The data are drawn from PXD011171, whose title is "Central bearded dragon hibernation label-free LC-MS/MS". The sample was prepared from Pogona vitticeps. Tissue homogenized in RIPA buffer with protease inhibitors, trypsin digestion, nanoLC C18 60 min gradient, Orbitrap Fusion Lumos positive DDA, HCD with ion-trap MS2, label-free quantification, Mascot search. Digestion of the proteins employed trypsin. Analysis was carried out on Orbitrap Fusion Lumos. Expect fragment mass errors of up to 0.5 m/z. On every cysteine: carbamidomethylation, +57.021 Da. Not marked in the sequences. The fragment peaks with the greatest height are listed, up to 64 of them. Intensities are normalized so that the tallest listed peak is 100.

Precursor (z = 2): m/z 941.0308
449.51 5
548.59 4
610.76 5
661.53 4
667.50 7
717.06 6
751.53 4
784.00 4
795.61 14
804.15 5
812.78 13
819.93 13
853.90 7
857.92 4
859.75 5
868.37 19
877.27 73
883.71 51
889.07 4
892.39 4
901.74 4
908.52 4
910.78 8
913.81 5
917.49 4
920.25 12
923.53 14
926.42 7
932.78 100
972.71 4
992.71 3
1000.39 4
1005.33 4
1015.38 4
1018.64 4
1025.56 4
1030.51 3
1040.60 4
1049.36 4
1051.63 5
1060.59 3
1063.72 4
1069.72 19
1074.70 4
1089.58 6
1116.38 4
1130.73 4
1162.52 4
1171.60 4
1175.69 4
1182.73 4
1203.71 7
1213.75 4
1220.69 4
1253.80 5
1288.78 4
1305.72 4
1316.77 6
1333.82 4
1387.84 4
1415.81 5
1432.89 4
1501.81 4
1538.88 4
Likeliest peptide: DARREALPPTIIVSSQK (99%)
Chemical formula: C81H141N25O26
Precursor error: -0.5 ppm
Intensity explained: 29%
Cleavages seen: 9 of 16
Fragment assignments:
883.71	y16++
1069.72	y10
868.37	b16++
795.61	b7-NH3
812.78	b7
1203.71	b11-NH3
1089.58	b10-H2O
449.51	y4
1253.80	y12
1220.69	b11
1182.73	y11
1432.89	b13
1333.82	b12
548.59	y5
661.53	y6
972.71	y9